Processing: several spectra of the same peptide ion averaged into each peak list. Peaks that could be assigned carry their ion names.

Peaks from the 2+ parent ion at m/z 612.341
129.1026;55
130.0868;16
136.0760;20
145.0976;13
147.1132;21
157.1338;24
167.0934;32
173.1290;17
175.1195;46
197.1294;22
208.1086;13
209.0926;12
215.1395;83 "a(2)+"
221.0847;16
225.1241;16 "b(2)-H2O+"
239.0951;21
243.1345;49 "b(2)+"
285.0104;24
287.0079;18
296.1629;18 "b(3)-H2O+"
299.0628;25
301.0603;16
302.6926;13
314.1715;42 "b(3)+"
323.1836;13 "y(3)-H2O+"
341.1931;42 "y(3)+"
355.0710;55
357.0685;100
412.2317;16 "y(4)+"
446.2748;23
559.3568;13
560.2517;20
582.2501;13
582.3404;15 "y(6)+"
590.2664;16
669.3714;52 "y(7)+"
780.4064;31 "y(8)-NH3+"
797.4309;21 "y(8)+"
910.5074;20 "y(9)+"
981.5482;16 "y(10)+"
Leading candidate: ELALQSGLAHKG, 0.99
Modified residues: none | Calculated mass: 1222.6670 Da | Cleavages seen: 7 of 11 | Species: Escherichia coli | Stretches of unproven order: E1-L2, G7-L8, H10-G12

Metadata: This one is from Escherichia coli. Spectra were acquired by HCD fragmentation.